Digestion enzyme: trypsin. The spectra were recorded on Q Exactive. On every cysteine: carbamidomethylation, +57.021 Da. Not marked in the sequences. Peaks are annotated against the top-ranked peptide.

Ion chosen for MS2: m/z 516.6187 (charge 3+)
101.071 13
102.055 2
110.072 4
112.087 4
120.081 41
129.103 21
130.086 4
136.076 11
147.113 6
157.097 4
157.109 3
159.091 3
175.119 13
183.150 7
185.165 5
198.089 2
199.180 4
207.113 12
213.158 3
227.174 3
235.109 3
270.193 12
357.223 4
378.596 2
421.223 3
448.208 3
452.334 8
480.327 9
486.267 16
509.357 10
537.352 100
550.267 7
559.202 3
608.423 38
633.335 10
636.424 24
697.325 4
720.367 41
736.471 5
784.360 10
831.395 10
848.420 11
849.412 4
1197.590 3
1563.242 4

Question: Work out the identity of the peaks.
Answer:
m/z 537.352: b5
m/z 120.081: immonium F
m/z 720.367: y6-CH4SO
m/z 608.423: a6
m/z 636.424: b6
m/z 129.103: int(GV-CO)
m/z 486.267: y4-CH4SO
m/z 175.119: y1
m/z 101.071: immonium Q
m/z 270.193: b2
m/z 207.113: int(SF-CO)
m/z 509.357: a5
m/z 633.335: y5-CH4SO
m/z 784.360: y6
m/z 480.327: b4
m/z 452.334: a4
m/z 550.267: y4
m/z 357.223: y3-CH4SO
m/z 112.087: immonium R-NH3
m/z 157.097: int(GV)
m/z 421.223: y3
m/z 157.109: y1-H2O
m/z 235.109: int(SF)
m/z 448.208: y7-NH3 2+
m/z 102.055: immonium E

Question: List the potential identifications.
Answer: RLPIGVQSFEVM(ox)R
Conf.: 0.99

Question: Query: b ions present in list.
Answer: b2, b4, b5 and b6.